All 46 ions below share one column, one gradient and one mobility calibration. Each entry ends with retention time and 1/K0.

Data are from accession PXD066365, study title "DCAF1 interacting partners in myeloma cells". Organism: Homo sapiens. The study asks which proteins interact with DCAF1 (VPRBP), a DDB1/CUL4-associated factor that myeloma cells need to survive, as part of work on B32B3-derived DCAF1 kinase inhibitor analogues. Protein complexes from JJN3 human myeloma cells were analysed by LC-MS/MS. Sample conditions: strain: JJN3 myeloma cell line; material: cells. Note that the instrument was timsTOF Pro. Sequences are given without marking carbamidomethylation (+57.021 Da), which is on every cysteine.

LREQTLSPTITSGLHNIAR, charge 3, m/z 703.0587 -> 1/K0 0.968, RT 67.0 min
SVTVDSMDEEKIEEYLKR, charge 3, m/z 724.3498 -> 1/K0 0.941, RT 82.8 min
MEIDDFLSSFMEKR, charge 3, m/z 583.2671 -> 1/K0 0.864, RT 106.7 min
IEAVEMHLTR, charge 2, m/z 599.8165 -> 1/K0 0.906, RT 52.5 min
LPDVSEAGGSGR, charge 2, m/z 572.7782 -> 1/K0 0.839, RT 43.3 min
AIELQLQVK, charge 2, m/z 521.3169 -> 1/K0 0.862, RT 69.8 min
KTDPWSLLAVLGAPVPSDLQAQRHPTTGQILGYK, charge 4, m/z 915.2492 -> 1/K0 1.081, RT 104.3 min
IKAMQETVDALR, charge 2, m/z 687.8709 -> 1/K0 0.954, RT 56.2 min
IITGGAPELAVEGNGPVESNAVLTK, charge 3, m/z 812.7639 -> 1/K0 0.945, RT 87.0 min
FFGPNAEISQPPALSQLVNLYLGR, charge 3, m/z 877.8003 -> 1/K0 0.973, RT 114.9 min
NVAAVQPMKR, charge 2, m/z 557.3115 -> 1/K0 0.903, RT 32.0 min
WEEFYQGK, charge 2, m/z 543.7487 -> 1/K0 0.840, RT 58.1 min
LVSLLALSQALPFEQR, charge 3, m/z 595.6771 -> 1/K0 0.854, RT 47.0 min
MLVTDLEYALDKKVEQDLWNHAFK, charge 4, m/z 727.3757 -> 1/K0 0.934, RT 108.5 min
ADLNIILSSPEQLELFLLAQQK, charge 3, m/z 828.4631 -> 1/K0 1.055, RT 115.9 min
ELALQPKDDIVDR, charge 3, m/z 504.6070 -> 1/K0 0.801, RT 61.2 min
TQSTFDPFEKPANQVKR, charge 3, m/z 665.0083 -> 1/K0 0.899, RT 53.5 min
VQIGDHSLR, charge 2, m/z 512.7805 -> 1/K0 0.865, RT 38.0 min
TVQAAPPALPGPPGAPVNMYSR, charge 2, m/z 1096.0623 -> 1/K0 1.188, RT 85.3 min
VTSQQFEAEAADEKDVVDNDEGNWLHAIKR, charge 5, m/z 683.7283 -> 1/K0 0.908, RT 89.6 min
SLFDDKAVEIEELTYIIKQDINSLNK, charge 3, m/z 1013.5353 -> 1/K0 1.179, RT 115.0 min
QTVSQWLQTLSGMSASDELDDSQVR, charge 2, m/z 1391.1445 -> 1/K0 1.384, RT 109.1 min
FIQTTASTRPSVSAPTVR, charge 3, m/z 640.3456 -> 1/K0 0.840, RT 56.2 min
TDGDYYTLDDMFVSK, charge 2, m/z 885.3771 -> 1/K0 1.073, RT 95.0 min
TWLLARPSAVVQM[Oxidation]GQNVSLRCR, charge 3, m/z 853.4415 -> 1/K0 1.095, RT 98.5 min
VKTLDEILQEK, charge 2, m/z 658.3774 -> 1/K0 0.946, RT 66.9 min
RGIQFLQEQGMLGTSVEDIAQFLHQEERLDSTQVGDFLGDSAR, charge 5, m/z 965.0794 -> 1/K0 1.111, RT 114.9 min
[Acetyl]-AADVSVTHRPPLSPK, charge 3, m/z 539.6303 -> 1/K0 0.854, RT 54.1 min
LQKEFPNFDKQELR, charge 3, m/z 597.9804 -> 1/K0 0.826, RT 57.7 min
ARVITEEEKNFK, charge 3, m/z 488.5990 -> 1/K0 0.798, RT 36.2 min
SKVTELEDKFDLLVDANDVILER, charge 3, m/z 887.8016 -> 1/K0 1.000, RT 104.1 min
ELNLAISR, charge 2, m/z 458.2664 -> 1/K0 0.799, RT 57.8 min
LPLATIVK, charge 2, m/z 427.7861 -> 1/K0 0.769, RT 65.3 min
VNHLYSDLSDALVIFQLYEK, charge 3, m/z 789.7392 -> 1/K0 1.029, RT 111.3 min
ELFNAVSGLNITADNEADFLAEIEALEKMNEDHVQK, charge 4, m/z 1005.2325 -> 1/K0 1.120, RT 112.6 min
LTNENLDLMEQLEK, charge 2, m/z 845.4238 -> 1/K0 1.062, RT 89.0 min
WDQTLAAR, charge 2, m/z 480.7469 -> 1/K0 0.807, RT 45.5 min
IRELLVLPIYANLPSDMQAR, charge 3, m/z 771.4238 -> 1/K0 0.924, RT 103.0 min
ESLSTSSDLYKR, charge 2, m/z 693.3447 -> 1/K0 0.975, RT 43.3 min
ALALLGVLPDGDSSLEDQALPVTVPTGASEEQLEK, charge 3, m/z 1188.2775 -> 1/K0 1.178, RT 109.8 min
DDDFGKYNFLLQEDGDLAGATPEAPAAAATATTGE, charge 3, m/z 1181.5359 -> 1/K0 1.154, RT 106.3 min
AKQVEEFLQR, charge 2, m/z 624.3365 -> 1/K0 0.926, RT 46.8 min
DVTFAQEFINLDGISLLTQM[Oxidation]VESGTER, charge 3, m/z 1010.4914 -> 1/K0 1.047, RT 118.0 min
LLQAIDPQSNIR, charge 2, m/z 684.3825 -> 1/K0 0.957, RT 66.7 min
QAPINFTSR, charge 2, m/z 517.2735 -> 1/K0 0.840, RT 48.7 min
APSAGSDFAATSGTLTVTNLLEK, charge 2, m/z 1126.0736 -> 1/K0 1.312, RT 97.0 min